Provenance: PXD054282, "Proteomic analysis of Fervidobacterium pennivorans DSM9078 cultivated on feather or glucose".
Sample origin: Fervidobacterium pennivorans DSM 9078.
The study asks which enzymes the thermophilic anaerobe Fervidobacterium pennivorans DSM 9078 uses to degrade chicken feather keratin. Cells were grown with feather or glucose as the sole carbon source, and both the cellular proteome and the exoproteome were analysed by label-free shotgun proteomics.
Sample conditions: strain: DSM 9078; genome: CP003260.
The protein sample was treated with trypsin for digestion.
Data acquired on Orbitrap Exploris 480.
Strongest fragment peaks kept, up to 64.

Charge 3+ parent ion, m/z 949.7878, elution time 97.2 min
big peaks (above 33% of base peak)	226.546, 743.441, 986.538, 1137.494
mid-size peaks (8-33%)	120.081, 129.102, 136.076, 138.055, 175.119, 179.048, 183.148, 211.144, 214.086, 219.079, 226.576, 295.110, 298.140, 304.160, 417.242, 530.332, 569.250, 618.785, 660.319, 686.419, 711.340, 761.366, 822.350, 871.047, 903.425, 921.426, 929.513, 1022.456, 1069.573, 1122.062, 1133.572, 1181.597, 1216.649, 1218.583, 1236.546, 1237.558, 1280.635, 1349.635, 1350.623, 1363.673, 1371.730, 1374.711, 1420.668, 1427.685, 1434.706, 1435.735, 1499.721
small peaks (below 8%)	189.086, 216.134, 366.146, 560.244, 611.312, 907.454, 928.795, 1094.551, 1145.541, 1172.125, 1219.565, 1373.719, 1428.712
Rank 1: DTVSKETSSSDVIAMFMSWGGTLIER, probability 90%
Modifications: none
Monoisotopic mass: 2846.3466 Da
Error: -1.8 ppm
Cleavages seen: 11 of 25
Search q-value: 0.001
Measured neutral mass: 2846.342 Da
Specificity: one end was not made by the enzyme
Ion assignments:
1137.494	b11
304.160	y2
175.119	y1
530.332	y4
1237.558	b12+i
1236.546	b12
417.242	y3
298.140	b3-18
569.250	b11^2
120.081	immonium F
660.319	b6
761.366	b7
1420.668	b14
618.785	b12^2
1349.635	b13
1022.456	b10
1427.685	y12
189.086	a2
560.244	b11-18^2
366.146	int. FMS